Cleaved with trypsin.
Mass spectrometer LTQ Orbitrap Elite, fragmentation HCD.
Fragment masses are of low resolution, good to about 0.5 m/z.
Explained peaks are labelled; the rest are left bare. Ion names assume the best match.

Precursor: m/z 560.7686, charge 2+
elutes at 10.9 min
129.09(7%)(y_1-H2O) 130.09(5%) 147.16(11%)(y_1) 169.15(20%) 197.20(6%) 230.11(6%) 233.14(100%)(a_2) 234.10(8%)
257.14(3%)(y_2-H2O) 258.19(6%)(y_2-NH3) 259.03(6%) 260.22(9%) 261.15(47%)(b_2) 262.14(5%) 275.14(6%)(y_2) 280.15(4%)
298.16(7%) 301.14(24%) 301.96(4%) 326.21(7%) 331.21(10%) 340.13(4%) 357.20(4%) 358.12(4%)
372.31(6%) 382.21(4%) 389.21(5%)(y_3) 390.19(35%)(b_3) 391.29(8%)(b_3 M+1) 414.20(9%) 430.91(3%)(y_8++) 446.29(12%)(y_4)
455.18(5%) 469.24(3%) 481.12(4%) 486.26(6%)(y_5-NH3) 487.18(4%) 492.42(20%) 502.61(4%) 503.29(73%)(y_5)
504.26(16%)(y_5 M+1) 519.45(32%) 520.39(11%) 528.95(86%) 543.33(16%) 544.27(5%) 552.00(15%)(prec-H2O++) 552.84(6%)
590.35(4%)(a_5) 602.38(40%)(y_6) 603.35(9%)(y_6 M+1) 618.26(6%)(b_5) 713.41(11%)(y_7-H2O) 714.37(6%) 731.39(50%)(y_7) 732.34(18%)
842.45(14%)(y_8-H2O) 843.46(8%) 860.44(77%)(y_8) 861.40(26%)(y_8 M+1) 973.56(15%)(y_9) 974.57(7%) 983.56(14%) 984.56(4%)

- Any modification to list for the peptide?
  Yes. Modification list: oxidation on M1.

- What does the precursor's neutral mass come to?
  Take the m/z, subtract 1.00728, multiply what remains by 2, and you get 1119.523 Da.

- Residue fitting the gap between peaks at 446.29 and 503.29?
  The separation is 57.00, consistent with glycine (G) at residue mass 57.02.

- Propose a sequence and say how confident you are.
  M(ox)LEEVGGNQK
Match probability: 0.99